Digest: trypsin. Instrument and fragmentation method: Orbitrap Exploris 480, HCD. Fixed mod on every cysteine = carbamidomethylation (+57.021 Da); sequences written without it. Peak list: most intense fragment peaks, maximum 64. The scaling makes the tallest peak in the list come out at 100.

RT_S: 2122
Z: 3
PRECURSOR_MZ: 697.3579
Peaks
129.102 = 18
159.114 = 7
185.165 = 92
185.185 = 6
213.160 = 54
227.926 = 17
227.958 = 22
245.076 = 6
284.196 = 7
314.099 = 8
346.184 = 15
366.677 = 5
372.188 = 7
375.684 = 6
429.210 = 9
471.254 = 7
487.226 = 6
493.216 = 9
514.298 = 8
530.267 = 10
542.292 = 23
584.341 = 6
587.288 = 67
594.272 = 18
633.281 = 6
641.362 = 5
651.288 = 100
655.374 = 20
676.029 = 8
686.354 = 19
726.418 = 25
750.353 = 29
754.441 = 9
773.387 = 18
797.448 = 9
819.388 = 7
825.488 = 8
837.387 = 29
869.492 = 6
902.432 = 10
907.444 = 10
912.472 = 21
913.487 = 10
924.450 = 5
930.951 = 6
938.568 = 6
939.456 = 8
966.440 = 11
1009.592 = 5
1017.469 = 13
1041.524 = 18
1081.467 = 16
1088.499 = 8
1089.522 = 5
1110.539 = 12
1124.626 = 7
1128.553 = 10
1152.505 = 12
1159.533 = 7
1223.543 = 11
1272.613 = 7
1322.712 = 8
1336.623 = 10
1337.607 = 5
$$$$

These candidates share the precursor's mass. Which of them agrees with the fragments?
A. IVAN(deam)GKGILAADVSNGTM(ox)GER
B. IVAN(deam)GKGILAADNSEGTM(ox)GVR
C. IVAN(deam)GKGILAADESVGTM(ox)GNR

C fits best. Ion types: b and y; matched: 14 for A, 14 for B and 21 for C.

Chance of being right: 0.95
Labelled peaks: 346.184 = y3 +GNR, 493.216 = y4 +M(ox), 594.272 = y5 +T, 651.288 = y6 +G, 750.353 = y7 +V, 375.684 = y7(2+), 837.387 = y8 +S, 966.440 = y9 +E, 1081.467 = y10 +D, 1152.505 = y11 +A, 1223.543 = y12 +A, 1336.623 = y13 +L, 939.456 = y19(2+), 213.160 = b2 +IV, 284.196 = b3 +A, 584.341 = b6 +N(deam)GK, 641.362 = b7 +G, 754.441 = b8 +I, 938.568 = b10 +LA, 1009.592 = b11 +A, 1124.626 = b12 +D, 530.267 = y5-CH4SO, 587.288 = y6-CH4SO, 633.281 = y6-H2O, 686.354 = y7-CH4SO, 366.677 = y7-H2O(2+), 773.387 = y8-CH4SO, 819.388 = y8-H2O, 902.432 = y9-CH4SO, 1088.499 = y11-CH4SO, 1159.533 = y12-CH4SO, 1272.613 = y13-CH4SO, 930.951 = y19-NH3(2+), 1322.712 = b14-H2O, 185.165 = a2, 676.029 = p-CH4SO(3+), 245.076 = int DE, 372.188 = int AN(deam)GK